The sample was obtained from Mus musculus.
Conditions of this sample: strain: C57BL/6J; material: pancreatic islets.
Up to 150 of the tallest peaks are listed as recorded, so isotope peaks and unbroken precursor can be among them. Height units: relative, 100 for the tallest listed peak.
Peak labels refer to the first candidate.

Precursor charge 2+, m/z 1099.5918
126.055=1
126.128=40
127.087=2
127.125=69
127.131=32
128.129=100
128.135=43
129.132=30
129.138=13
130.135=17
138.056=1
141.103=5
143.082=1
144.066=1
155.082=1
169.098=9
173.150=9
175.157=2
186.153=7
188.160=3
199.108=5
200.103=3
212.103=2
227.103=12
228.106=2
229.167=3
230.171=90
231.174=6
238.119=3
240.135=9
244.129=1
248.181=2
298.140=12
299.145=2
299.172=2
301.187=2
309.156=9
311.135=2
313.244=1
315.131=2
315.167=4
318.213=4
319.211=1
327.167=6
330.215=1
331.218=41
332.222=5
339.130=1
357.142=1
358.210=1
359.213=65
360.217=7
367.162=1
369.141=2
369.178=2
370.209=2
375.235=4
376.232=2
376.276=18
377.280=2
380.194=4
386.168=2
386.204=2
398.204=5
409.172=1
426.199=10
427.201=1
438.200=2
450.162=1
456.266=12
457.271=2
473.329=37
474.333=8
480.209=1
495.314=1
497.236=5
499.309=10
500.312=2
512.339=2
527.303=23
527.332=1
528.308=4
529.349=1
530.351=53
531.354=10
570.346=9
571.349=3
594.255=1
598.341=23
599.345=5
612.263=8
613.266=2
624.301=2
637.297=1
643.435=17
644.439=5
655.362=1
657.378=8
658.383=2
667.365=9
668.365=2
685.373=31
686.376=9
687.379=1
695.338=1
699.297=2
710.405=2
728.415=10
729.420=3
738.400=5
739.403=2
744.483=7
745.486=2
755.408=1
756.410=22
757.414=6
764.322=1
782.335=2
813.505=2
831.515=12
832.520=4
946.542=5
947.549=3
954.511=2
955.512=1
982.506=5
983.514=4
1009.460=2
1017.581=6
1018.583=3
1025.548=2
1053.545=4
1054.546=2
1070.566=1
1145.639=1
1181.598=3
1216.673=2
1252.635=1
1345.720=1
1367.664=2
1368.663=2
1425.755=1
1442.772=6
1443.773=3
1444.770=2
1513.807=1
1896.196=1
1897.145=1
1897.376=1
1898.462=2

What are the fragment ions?
ion	m/z
y1+	376.276
y2+	473.329
y3+	530.351
y4+	643.435
y5+	744.483
y6+	831.515
y7+	946.542
y8+	1017.581
y9+	1145.639
y10+	1216.673
y11+	1345.720
y12+	1442.772
y13+	1513.807
b1+	359.213
b2+	456.266
b3+	527.303
b4+	598.341
b5+	685.373
b6+	756.410
b8+	982.506
b9+	1053.545
b10+	1181.598
b11+	1252.635
b12+	1367.664
y3-H2O+	512.339
y6-H2O+	813.505
y12-NH3+	1425.755
b5-H2O+	667.365
b6-H2O+	738.400
a1+	331.218
a3+	499.309
a4+	570.346
a5+	657.378
a6+	728.415
a8+	954.511
a9+	1025.548
int. GP-CO	127.087
int. PA-CO	141.103
int. AA	143.082
int. GP	155.082
int. PA	169.098
int. PE-CO	199.108
int. AQ	200.103
int. PE	227.103
int. PAA	240.135
int. APE	298.140
int. QAN(deam)	315.131
int. PAAS	327.167
int. APEA	369.178
int. AQAN(deam)	386.168
int. PAASA	398.204
int. PEAQ	426.199
int. PEAQA	497.236
int. PEAQAN(deam)	612.263
whole tag	230.171
reporter ion	126.128
reporter ion	127.125
reporter ion	127.131
reporter ion	128.129
reporter ion	128.135
reporter ion	129.132
reporter ion	129.138
reporter ion	130.135
int. PE isotope	228.106
whole tag isotope	231.174
int. APE isotope	299.145
a1+ isotope	332.222
b1+ isotope	360.217
y1+ isotope	377.280
int. PEAQ isotope	427.201
b2+ isotope	457.271
y2+ isotope	474.333
a3+ isotope	500.312
b3+ isotope	528.308
y3+ isotope	531.354
a4+ isotope	571.349
b4+ isotope	599.345
int. PEAQAN(deam) isotope	613.266
y4+ isotope	644.439
a5+ isotope	658.383
b5-H2O+ isotope	668.365
b5+ isotope	686.376
b5+ 2nd isotope	687.379
a6+ isotope	729.420
b6-H2O+ isotope	739.403
y5+ isotope	745.486
b6+ isotope	757.414
y6+ isotope	832.520
y7+ isotope	947.549
a8+ isotope	955.512
b8+ isotope	983.514
y8+ isotope	1018.583
b9+ isotope	1054.546
b12+ isotope	1368.663
y12+ isotope	1443.773
y12+ 2nd isotope	1444.770

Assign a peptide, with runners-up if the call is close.
1) (tmt)-EPAASAPEAQAN(deam)STLGPK(tmt)	99%

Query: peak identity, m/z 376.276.
m/z: 376.276 | Ion: y1+ | Description: the last residue (K), charge 1+

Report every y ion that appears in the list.
y1, y2, y3, y4, y5, y6, y7, y8, y9, y10, y11, y12 and y13.

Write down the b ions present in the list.
b1, b2, b3, b4, b5, b6, b8, b9, b10, b11 and b12.

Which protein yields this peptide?
Protein disulfide-isomerase A2 (Pdia2, D3Z6P0), residues 507 to 524.